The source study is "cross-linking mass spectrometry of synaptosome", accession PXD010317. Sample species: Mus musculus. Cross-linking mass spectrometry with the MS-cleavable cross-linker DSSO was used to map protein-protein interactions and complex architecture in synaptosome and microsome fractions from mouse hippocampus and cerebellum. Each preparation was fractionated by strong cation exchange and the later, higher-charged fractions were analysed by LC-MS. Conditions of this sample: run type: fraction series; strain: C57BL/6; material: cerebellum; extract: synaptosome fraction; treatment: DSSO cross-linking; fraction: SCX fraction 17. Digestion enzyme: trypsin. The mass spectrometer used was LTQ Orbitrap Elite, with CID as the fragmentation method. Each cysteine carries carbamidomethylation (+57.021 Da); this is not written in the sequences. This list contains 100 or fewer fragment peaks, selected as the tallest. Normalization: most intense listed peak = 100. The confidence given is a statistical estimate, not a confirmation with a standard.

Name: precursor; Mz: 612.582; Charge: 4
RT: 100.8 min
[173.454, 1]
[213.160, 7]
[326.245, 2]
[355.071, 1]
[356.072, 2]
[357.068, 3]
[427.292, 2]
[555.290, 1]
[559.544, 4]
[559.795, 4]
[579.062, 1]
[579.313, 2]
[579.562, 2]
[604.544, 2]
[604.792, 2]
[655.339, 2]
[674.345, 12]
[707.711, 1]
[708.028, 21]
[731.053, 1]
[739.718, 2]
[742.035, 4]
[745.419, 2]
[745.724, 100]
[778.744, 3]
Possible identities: {"IVITGDAALDHDQALAQAIREAR": "60%"}
Measured neutral mass: 2446.299 Da
Fragment matches:
213.16  b(2)
326.25  b(3)
427.29  b(4)
559.54  y(21)^4
559.80  y(21)^4 isotope
655.34  y(18)^3
674.35  y(19)^3
708.03  y(20)^3
745.72  y(21)^3
778.74  y(22)^3